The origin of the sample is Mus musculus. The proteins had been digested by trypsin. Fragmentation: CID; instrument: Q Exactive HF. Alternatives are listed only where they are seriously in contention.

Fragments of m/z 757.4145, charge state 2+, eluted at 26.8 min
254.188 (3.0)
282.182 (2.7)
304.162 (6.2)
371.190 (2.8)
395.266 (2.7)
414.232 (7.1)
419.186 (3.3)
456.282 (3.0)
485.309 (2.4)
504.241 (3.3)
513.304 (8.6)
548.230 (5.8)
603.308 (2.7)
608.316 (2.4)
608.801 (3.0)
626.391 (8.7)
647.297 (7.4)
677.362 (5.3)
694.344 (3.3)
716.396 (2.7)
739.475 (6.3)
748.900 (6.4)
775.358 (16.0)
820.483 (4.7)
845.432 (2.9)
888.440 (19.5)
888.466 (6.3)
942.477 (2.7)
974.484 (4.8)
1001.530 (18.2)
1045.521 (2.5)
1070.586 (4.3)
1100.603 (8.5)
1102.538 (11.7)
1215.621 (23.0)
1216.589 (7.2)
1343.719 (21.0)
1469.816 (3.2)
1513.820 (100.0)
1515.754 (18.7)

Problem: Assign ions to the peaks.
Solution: 304.162 [y2 +ER] | 419.186 [y3 +D] | 548.230 [y4 +E] | 647.297 [y5 +V] | 775.358 [y6 +Q] | 888.440 [y7 +L] | 1001.530 [y8 +L] | 1100.603 [y9 +V] | 1215.621 [y10 +D] | 608.316 [y10 2+] | 1343.719 [y11 +K] | 414.232 [b3 +(+57.02)-LKD] | 513.304 [b4 +V] | 626.391 [b5 +L] | 739.475 [b6 +L] | 282.182 [b2-NH3] | 485.309 [a4] | 748.900 [p-NH3 2+] | 1513.820 [p] | 456.282 [internal KDVL]

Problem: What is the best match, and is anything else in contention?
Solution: (+57.02)-LKDVLLQVEDER, 85%

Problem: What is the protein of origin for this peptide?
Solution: Myosin-9 (Myh9, Q8VDD5), residues 1844 to 1855.

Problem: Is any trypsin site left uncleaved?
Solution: The chain stayed uncut after K2, which makes 1.

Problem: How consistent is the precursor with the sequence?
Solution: Using the theoretical m/z of 757.4147, one obtains an error of -0.2 ppm.